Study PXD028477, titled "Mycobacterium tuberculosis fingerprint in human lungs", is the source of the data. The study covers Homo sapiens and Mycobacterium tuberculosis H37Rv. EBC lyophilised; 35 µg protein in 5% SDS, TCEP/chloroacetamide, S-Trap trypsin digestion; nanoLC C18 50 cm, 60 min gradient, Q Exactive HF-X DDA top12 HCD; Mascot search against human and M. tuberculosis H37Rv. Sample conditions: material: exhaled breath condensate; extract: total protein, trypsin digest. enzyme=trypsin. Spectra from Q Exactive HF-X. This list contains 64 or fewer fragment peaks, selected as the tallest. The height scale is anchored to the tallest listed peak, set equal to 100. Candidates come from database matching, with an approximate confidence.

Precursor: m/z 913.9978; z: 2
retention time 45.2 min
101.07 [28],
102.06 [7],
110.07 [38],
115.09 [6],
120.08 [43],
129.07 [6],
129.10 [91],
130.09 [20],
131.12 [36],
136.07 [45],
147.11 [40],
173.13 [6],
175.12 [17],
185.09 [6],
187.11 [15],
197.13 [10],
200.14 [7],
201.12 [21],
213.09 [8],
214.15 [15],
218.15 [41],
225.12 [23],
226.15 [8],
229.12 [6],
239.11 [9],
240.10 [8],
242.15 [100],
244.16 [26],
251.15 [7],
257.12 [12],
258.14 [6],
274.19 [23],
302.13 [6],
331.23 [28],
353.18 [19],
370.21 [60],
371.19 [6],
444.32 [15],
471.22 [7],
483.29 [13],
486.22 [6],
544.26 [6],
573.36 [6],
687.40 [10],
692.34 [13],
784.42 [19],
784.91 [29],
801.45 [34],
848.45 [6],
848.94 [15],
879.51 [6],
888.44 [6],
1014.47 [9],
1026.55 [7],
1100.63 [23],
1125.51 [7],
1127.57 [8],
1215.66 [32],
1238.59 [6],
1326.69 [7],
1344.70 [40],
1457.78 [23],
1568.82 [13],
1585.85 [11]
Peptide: LQQLEDK[Carboxymethyl]LNNELLAK
Match probability: 75%
Close rivals: something else (25%)
Measured neutral mass: 1825.981 Da
Peak assignments:
147.11,y1
218.15,y2
331.23,y3
444.32,y4
573.36,y5
687.40,y6
801.45,y7
1100.63,y9
1215.66,y10
1344.70,y11
1457.78,y12
1585.85,y13
242.15,b2
370.21,b3
483.29,b4
1026.55,b8
692.34,b11++
129.10,y1-H2O
130.09,y1-NH3
200.14,y2-H2O
201.12,y2-NH3
784.42,y7-NH3
1326.69,y11-H2O
1568.82,y13-NH3
784.91,y13-NH3++
848.45,y14-H2O++
848.94,y14-NH3++
225.12,b2-NH3
353.18,b3-NH3
214.15,a2
257.12,int. QQ
302.13,int. DK[Carboxymethyl]
471.22,int. LNNE
486.22,int. QLED
544.26,int. LEDK[Carboxymethyl]
101.07,Q immonium
102.06,E immonium